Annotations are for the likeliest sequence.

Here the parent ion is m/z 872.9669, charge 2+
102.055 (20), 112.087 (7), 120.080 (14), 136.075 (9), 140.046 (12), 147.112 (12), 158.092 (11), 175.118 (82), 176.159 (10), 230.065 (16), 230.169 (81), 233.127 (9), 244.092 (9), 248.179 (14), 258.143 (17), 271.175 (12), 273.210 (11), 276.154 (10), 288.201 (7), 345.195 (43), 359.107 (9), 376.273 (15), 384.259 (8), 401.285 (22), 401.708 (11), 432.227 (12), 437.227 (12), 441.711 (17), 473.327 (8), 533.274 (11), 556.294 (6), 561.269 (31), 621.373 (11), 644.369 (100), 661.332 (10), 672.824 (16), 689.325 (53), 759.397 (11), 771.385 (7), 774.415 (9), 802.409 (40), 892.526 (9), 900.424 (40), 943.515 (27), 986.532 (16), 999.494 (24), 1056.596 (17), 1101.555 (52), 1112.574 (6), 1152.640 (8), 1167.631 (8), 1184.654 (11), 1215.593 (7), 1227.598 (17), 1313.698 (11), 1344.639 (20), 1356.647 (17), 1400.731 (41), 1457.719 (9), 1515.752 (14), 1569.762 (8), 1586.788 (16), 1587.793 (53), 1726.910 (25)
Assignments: y1+ = 175.118, y2+ = 288.201, y3+ = 401.285, y5+ = 644.369, y6+ = 759.397, y8+ = 943.515, y9+ = 1056.596, y10+ = 1184.654, y11+ = 1313.698, y12+ = 1400.731, b1+ = 345.195, b2+ = 432.227, b3+ = 561.269, b4+ = 689.325, b5+ = 802.409, b7+ = 986.532, b8+ = 1101.555, b9+ = 1215.593, b10+ = 1344.639, b11+ = 1457.719, y1-NH3+ = 158.092, y2-NH3+ = 271.175, y3-NH3+ = 384.259, y10-NH3+ = 1167.631, a3+ = 533.274, a4+ = 661.332, a5+ = 774.415, int(NE) = 244.092, imm. E = 102.055, imm. R-NH3 = 112.087, tag ion = 230.169
Putative peptide: [TMT6plex]-DSEQLAIDNELLR, probability 0.99
Mods: a TMT 6/10/11-plex tag on the N-terminus
Calculated monoisotopic mass: 1743.9206 Da
Share of listed intensity explained: 62%
Precursor neutral mass: 1743.919 Da
Order not fixed by the main ion series: A6-I7

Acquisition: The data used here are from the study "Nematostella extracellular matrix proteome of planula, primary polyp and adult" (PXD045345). Source species: Nematostella vectensis. Experimental condition: material: decellularized mesoglea (extracellular matrix). Digestion protease: trypsin. The spectra were recorded on Q Exactive.